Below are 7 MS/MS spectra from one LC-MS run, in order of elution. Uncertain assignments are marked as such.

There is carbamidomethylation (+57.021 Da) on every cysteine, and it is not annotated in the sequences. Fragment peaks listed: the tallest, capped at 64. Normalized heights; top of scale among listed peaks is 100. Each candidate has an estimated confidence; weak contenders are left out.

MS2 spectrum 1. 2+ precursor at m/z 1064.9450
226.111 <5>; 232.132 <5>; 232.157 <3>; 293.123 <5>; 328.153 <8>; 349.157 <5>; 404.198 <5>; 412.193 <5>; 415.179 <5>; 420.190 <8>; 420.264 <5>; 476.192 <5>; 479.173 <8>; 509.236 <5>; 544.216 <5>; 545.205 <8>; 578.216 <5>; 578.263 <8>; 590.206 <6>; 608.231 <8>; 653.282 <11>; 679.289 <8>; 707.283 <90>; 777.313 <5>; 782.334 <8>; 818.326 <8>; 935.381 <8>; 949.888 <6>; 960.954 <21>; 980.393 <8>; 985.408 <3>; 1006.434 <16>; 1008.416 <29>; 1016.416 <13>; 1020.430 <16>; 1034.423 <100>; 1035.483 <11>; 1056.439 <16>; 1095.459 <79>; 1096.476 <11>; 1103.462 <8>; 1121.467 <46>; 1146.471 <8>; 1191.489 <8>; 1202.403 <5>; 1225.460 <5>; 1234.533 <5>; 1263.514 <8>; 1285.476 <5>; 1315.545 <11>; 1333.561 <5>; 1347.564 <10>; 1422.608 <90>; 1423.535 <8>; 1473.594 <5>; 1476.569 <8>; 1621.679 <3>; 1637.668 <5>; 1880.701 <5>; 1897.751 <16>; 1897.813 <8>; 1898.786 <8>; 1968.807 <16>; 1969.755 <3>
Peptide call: VEGEYEPTESPEEGSNYAAA
How sure: probable
Also possible: none in contention
Mods: none
Neutral mass: 2127.875 Da
Termini: one end was not made by the enzyme
Fragment matches:
232.132: y3
328.153: internal EPT
415.179: b4
420.190: internal NYAA
509.236: y5
578.263: y6-H2O
653.282: y7
679.289: a6
707.283: b6
782.334: y8
1006.434: a9
1008.416: y10
1016.416: b9-H2O
1034.423: b9
1056.439: parent-NH3++
1095.459: y11
1103.462: b10-H2O
1121.467: b10
1347.564: b12
1422.608: y14
1880.701: b17-NH3
1897.751: b17
1968.807: b18

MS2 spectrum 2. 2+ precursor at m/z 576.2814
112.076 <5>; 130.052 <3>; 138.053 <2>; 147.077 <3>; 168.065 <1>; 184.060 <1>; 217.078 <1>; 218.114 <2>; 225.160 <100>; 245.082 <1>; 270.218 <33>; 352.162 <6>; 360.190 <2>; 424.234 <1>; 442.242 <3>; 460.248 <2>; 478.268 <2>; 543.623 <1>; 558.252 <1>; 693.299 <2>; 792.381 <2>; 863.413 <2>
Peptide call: YTDEALVAAAQ
How sure: probable
Also possible: none in contention
Mods: none
Neutral mass: 1150.548 Da
Termini: one end was not made by the enzyme
Fragment matches:
130.052: y1-NH3
147.077: y1
218.114: y2
360.190: y4
792.381: b7
863.413: b8

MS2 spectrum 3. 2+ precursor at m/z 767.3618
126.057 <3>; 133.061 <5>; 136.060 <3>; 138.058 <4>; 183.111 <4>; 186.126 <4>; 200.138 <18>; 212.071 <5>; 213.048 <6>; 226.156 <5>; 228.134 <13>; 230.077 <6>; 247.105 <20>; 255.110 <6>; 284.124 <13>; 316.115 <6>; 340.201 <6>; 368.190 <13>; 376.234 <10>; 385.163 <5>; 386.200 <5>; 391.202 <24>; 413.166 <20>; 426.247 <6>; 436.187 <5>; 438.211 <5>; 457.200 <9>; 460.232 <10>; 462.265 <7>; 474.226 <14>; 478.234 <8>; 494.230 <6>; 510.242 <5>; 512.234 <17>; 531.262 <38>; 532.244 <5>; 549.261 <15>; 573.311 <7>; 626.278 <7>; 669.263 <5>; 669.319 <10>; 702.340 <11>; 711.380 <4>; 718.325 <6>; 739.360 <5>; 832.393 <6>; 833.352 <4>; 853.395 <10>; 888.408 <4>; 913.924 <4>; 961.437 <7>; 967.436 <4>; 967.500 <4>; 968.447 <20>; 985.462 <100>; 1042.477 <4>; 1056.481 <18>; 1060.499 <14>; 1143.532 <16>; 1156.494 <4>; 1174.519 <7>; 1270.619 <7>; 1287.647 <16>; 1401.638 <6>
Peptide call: NLYSAPGEEVGGINN
How sure: confident
Also possible: none in contention
Mods: none
Neutral mass: 1532.709 Da
Termini: one end was not made by the enzyme
Fragment matches:
133.061: y1
200.138: a2
228.134: b2
230.077: y2-NH3
247.105: y2
284.124: internal PGE
316.115: internal GEE
391.202: b3
413.166: internal PGEE
457.200: y5-NH3
474.226: y5
478.234: b4
512.234: internal PGEEV
531.262: b5-H2O
532.244: b5-NH3
549.261: b5
702.340: y7
832.393: b8
888.408: y9
961.437: b9
967.436: y10-H2O
968.447: y10-NH3
985.462: y10
1042.477: b10-H2O
1056.481: y11
1060.499: b10
1143.532: y12
1174.519: b12
1270.619: b13-NH3
1287.647: b13
1401.638: b14

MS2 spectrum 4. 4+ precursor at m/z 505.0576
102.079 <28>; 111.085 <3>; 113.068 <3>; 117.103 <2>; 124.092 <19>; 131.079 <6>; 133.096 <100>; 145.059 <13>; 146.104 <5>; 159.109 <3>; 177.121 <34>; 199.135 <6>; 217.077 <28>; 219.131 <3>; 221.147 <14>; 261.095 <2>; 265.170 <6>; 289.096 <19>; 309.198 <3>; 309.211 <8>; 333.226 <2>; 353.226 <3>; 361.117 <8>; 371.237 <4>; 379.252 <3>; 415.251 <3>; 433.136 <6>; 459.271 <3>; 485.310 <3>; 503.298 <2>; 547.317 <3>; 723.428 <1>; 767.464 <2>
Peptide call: LHLQNNLISKVPRGALSR with an M+1 precursor
How sure: possible
Also possible: none in contention
Neutral mass: 2016.201 Da (M+1 peak)
Fragment matches:
503.298: y5

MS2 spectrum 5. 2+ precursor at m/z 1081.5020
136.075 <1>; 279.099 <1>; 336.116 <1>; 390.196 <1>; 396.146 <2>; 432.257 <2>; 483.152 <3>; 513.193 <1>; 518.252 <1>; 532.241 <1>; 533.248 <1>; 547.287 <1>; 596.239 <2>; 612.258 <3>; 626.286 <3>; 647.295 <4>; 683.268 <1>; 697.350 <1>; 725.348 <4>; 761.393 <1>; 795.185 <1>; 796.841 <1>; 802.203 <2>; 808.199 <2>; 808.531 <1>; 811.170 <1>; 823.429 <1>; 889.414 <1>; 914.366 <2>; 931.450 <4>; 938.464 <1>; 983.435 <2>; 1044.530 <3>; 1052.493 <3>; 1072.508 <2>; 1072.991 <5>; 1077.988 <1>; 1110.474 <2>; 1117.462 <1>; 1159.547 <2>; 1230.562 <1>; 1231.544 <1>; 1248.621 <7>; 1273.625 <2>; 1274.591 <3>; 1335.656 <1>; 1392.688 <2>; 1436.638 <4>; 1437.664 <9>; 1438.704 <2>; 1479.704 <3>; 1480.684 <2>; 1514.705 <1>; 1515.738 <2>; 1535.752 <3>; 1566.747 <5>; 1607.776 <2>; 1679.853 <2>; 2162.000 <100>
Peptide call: IYDYAVYN(+0.98)DLGNIEQNEK
How sure: probable
Also possible: IYDYAVYNDLGNIEQNEK with an M+1 precursor - unlikely
Mods: deamidation on N8
Neutral mass: 2160.989 Da
Fragment matches under the best match:
136.075: Y immonium
390.196: y3
518.252: y4
626.286: b5
647.295: y5
697.350: a6
725.348: b6
931.450: y8
1044.530: y9
1072.508: parent-H2O++
1072.991: parent-NH3++
1159.547: y10
1231.544: b10
1274.591: y11
1437.664: y12
1607.776: y14
2162.000: parent

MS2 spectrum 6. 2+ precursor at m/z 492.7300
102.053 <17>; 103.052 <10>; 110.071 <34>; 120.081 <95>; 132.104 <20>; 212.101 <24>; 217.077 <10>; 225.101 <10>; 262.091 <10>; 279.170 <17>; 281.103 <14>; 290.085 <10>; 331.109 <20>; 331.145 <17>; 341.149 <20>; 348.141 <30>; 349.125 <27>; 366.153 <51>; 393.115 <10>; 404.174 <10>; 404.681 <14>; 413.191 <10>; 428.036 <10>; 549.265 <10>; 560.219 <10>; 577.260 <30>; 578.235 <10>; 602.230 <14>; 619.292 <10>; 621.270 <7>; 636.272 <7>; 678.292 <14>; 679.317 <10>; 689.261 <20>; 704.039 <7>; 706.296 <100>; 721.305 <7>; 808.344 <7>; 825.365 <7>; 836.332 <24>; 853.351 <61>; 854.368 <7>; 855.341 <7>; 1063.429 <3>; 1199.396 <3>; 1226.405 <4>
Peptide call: NNHPNEFL
How sure: possible
Also possible: none in contention
Neutral mass: 983.445 Da
Fragment matches:
110.071: H immonium
120.081: F immonium
132.104: y1
212.101: internal PN
279.170: y2
341.149: internal PNE
348.141: b3-H2O
349.125: b3-NH3
366.153: b3
560.219: b5-NH3
689.261: b6-NH3
706.296: b6
825.365: a7
836.332: b7-NH3
853.351: b7

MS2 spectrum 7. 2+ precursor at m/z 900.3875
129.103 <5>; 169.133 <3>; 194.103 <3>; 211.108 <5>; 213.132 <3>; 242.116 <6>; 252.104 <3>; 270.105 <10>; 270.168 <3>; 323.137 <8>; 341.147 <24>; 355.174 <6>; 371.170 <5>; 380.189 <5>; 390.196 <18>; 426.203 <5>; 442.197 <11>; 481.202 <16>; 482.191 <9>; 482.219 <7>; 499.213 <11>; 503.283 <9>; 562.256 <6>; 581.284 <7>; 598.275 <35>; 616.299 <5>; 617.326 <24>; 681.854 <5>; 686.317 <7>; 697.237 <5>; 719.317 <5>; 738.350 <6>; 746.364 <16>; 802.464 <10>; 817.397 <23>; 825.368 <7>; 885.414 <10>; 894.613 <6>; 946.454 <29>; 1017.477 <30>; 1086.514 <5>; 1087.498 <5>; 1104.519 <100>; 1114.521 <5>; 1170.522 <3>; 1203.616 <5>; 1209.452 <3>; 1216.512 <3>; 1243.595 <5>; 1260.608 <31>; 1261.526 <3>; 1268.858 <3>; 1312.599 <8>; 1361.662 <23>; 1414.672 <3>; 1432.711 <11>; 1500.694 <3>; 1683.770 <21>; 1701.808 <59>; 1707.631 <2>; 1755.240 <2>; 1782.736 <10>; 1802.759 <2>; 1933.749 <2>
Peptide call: AS(+79.97)Q(+0.98)ATGVSAEAENLNEK
How sure: probable
Also possible: none in contention
Mods: phosphorylation on S2 and deamidation on Q3
Neutral mass: 1798.760 Da
Fragment matches:
129.103: y1-H2O
270.105: b3-H3PO4
341.147: b4-H3PO4
390.196: y3
442.197: b5-H3PO4
499.213: b6-H3PO4
503.283: y4
598.275: b7-H3PO4
617.326: y5
746.364: y6
817.397: y7
946.454: y8
1017.477: y9
1086.514: y10-H2O
1087.498: y10-NH3
1104.519: y10
1243.595: y12-NH3
1260.608: y12
1312.599: b14-H3PO4
1361.662: y13
1414.672: y14-H2O
1432.711: y14

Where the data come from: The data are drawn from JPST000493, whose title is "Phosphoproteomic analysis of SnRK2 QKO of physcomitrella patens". The study looks for phosphoproteins that act downstream of SnRK2 protein kinases in abscisic acid (ABA) signalling in the moss Physcomitrella patens. Phosphoproteomes of a SnRK2 quadruple knockout mutant were measured by label-free LC-MS/MS, presumably alongside wild type. Sample details: organism: Physcomitrella patens. Proteolysis was carried out with trypsin. Note that the instrument was TripleTOF 5600.